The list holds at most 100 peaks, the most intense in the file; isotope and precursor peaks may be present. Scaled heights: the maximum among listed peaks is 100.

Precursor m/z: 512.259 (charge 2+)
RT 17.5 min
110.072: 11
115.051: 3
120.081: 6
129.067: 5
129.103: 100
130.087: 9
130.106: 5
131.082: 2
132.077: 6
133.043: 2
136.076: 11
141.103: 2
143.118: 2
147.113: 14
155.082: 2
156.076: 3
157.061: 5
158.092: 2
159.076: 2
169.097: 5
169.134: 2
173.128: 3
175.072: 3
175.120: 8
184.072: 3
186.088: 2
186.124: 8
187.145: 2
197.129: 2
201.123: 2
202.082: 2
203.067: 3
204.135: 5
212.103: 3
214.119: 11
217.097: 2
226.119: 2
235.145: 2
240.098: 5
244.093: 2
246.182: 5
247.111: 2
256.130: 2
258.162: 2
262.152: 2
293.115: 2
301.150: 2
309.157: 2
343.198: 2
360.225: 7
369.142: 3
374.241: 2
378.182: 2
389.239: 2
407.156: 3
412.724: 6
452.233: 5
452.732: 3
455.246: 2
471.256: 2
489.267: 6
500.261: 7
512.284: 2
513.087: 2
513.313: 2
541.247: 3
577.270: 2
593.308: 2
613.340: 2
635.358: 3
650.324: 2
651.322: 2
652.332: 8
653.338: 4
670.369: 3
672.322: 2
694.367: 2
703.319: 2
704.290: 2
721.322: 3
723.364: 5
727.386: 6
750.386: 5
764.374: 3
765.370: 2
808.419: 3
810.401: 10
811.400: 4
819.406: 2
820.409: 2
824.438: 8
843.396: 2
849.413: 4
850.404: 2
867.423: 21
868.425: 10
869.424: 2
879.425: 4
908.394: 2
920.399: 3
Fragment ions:
  129.103 a1
  130.087 y1-NH3
  130.106 a1 iso1
  131.082 int SA-CO
  136.076 immonium Y
  147.113 y1
  159.076 int SA
  186.124 a2
  214.119 b2
  244.093 int EN
  246.182 y2
  293.115 int YE
  301.150 b3
  343.198 y3-NH3
  360.225 y3
  407.156 int YEN
  471.256 y4-H2O
  489.267 y4
  652.332 y5
  653.338 y5 iso1
  723.364 y6
  810.401 y7
  811.400 y7 iso1
  849.413 y8-H2O
  850.404 y8-NH3
  867.423 y8
  868.425 y8 iso1
  869.424 y8 iso2
Potential peptides:
  (cam)-VGSAYENVK (confidence 0.90)
Modifications: carbamidomethylation on the N-terminus | Elemental formula: C44H70N12O16 | Share of listed intensity explained: 55% | Cleavages seen: 8 of 8 | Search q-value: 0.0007 | Protein: Tumor protein D54 (GEV33_007911, A0A8J6HHQ6) | Position in protein: 266-274 | Taxon: Tenebrio molitor | Order not fixed by the main ion series: none

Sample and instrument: Material from Tenebrio molitor was analysed. Sample conditions: material: ovary; time: 1 days post-eclosion. Enzyme: trypsin. Run on Q Exactive HF, fragmented with HCD.